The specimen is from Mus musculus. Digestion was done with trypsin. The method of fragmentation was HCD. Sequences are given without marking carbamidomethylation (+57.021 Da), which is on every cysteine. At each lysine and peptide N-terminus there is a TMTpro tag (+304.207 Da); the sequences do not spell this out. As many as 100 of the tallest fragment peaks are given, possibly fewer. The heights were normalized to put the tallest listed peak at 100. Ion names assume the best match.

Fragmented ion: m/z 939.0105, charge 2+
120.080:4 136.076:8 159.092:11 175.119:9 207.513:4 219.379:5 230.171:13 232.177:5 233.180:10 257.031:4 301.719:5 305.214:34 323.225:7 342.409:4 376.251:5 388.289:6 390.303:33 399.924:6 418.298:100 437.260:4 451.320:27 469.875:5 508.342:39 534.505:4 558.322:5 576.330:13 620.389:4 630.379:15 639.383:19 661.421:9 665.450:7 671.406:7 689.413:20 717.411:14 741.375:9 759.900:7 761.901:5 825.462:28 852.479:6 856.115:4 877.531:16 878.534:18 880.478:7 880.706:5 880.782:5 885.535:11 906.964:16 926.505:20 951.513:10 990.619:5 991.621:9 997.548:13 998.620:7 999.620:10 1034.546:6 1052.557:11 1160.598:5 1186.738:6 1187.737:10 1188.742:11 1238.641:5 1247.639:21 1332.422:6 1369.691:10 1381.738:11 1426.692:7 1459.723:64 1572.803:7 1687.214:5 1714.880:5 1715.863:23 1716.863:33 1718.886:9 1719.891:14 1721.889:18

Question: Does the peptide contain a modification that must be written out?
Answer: No, nothing to report.

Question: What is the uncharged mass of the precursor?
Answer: Evaluating 2 × (m/z − 1.00728) gives 1876.006 Da.

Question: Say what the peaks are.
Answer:
136.076	Y immonium
159.092	W immonium
305.214	intact tag
390.303	a1
418.298	b1
451.320	y1
508.342	y2
630.379	b3
639.383	y3
689.413	a4
717.411	b4
825.462	y4
852.479	a5
880.478	b5
926.505	y5
951.513	b6
997.548	y6
1034.546	b7-H2O
1052.557	b7
1160.598	y7
1238.641	b8
1247.639	y8
1369.691	b9
1426.692	b10
1459.723	y10

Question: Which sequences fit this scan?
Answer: LPDSYATWMGK
Confidence: 99%